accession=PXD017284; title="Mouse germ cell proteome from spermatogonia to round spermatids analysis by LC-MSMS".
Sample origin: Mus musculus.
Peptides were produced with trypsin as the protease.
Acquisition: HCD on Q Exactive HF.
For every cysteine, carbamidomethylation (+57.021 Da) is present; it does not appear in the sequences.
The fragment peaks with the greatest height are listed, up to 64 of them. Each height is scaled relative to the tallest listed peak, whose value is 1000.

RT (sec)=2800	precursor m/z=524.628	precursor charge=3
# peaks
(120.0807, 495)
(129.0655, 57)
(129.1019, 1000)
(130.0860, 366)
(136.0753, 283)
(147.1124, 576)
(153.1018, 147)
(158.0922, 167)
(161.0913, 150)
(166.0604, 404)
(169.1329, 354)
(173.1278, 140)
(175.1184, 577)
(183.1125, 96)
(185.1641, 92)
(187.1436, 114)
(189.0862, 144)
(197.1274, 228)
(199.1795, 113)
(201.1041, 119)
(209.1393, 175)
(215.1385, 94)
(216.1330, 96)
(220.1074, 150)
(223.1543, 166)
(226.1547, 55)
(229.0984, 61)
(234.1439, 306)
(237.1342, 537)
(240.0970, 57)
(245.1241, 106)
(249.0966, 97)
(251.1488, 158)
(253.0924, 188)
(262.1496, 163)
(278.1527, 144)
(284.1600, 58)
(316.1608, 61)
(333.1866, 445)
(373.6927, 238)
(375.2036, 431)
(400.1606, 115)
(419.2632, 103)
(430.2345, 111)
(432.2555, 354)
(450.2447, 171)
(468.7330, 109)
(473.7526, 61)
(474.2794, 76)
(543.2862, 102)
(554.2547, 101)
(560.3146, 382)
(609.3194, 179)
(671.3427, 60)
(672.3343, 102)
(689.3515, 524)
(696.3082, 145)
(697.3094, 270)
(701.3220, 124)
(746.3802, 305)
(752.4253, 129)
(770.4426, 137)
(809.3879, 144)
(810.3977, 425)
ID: KSLPVSGTLEQVASR
Reliability: 99%
Backbone bonds with an ion: 8 of 14
Observed mass: 1570.862 Da
Fragment matches: y1 +R = 175.12; y2 +S = 262.15; y3 +A = 333.19; y4 +V = 432.26; y5 +Q = 560.31; y6 +E = 689.35; b2 +KS = 216.13; b8 = 770.44; y1-NH3 = 158.09; y2-NH3 = 245.12; y3-NH3 = 316.16; y5-NH3 = 543.29; y6-H2O = 671.34; y6-NH3 = 672.33; b8-H2O = 752.43; int. PVS = 284.16
Further peaks fit a co-eluting peptide: TSIHDFLSK (2+), giving y1 = 147.11; b2 = 189.09; y2 = 234.14; b5 = 554.25; y5 = 609.32; b6 = 701.32; y6 = 746.38